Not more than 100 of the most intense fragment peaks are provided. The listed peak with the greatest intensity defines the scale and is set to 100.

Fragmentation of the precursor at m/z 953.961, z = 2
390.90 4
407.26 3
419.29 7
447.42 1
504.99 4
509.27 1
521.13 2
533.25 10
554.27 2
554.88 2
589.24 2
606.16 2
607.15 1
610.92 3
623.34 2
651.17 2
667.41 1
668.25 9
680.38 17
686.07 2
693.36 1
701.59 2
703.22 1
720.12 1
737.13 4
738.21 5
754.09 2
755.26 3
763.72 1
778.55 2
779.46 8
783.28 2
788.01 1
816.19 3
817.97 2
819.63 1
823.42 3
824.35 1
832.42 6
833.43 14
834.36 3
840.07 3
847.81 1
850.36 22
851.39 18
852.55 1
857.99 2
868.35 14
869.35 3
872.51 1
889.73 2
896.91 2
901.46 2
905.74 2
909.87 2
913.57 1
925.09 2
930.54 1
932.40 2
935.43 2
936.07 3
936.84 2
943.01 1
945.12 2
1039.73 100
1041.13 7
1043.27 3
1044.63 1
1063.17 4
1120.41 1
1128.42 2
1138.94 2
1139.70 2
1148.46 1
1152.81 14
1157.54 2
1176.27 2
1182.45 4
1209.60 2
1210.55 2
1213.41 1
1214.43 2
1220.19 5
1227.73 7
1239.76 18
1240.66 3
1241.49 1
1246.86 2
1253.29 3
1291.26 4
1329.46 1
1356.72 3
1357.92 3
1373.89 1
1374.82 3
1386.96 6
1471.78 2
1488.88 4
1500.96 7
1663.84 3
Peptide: NEYNFSLPYVFNPFR [0.99]
Species: Paratrimastix pyriformis
Stretches of unproven order: N1-E2, P8-Y9, P13-R15
Assignments: 407.26 [b3], 419.29 [y3], 533.25 [y4], 668.25 [b5], 680.38 [y5], 755.26 [b6], 779.46 [y6], 850.36 [b7-18], 868.35 [b7], 869.35 [b7 isotope], 945.12 [precursor-18^2+], 1039.73 [y8], 1128.42 [b9], 1152.81 [y9], 1209.60 [b10-18], 1227.73 [b10], 1239.76 [y10], 1240.66 [y10 isotope], 1356.72 [b11-18], 1374.82 [b11], 1386.96 [y11], 1471.78 [b12-17], 1488.88 [b12], 1500.96 [y12], 1663.84 [y13]

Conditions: The analysed material came from Paratrimastix pyriformis. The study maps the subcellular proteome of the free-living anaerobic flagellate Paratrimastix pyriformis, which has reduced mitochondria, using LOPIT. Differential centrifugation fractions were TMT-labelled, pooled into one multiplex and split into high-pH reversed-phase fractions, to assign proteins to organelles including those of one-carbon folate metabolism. Experimental condition: material: cells; tmt channels: differential centrifugation subcellular fractions (LOPIT). The sample was digested using trypsin. Fragmentation by CID; spectra measured on Orbitrap Fusion. Fragment tolerance: 0.5 m/z.